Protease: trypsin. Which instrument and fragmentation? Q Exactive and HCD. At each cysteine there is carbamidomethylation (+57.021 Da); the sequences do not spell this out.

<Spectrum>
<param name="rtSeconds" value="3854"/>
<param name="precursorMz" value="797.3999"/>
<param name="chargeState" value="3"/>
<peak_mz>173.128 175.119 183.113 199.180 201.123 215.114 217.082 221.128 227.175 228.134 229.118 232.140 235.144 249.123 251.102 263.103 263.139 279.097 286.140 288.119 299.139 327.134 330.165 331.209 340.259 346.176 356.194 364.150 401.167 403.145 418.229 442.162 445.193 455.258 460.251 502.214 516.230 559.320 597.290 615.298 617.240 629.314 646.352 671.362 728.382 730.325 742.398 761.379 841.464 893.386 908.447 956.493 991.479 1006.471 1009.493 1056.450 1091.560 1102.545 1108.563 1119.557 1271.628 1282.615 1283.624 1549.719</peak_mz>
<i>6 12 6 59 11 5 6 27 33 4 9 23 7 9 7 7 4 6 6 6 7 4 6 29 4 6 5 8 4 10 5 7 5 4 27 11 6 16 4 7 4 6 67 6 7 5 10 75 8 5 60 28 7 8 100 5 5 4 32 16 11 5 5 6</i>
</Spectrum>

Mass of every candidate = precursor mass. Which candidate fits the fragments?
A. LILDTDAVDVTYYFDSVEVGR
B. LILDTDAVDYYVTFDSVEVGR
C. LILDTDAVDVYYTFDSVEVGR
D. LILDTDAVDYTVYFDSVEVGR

Option: B; peptide: LILDTDAVDYYVTFDSVEVGR.

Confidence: 0.99
Peak identities:
175.12  y1+
232.14  y2+
331.21  y3+
460.25  y4+
559.32  y5+
646.35  y6+
761.38  y7+
908.45  y8+
1009.49  y9+
1108.56  y10+
1271.63  y11+
1549.72  y13+
227.18  b2+
340.26  b3+
671.36  b6+
742.40  b7+
841.46  b8+
956.49  b9+
1119.56  b10+
1282.62  b11+
215.11  y2-NH3+
991.48  y9-H2O+
199.18  a2+
1091.56  a10+
173.13  internal VT-CO
183.11  internal VT-H2O
201.12  internal VT
217.08  internal DT
221.13  internal TF-CO
229.12  internal LD
235.14  internal YV-CO
249.12  internal TF
251.10  internal DY-CO
263.10  internal FD
263.14  internal YV
279.10  internal DY
286.14  internal DAV
288.12  internal TDA
299.14  internal YY-CO
327.13  internal YY
330.17  internal LDT
364.15  internal TFD
401.17  internal DAVD
403.15  internal DTDA
442.16  internal DYY
445.19  internal LDTD
1283.62  b11+ iso1